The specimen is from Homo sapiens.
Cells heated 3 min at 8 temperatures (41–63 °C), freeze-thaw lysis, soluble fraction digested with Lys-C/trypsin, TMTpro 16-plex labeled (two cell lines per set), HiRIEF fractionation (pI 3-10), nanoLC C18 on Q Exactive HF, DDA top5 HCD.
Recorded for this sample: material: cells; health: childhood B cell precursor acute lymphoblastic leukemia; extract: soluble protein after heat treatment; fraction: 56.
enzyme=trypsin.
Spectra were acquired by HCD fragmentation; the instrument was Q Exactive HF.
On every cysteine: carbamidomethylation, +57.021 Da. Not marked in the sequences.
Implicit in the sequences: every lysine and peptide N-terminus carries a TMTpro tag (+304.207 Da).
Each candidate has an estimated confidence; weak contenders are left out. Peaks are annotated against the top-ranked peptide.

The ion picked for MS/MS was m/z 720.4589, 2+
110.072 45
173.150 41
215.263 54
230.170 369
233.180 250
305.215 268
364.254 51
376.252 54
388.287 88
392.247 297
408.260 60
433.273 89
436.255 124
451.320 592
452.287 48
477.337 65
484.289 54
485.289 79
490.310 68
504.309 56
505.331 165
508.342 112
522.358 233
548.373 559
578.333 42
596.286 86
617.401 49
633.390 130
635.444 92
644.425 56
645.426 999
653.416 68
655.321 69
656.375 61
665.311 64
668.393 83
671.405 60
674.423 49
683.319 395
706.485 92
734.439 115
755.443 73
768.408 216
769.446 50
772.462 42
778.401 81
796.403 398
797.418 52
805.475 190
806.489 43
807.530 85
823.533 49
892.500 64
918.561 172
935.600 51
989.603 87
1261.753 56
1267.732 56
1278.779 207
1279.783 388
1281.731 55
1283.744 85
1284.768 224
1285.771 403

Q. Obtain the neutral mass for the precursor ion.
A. 1438.903 Da, where the mass equals 2 times (m/z − 1.00728).

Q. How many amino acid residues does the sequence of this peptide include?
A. The peptide is 8 residues long.

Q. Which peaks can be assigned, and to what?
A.
y1 451.320
y2 522.358
y3 635.444
y4 706.485
y5 807.530
b1 392.247
b2 505.331
b3 633.390
b4 734.439
b5 805.475
b6 918.561
b7 989.603
a1 364.254
a2 477.337
cleaved tag 305.215

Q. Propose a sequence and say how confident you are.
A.
1. SIQTAIAK [confident]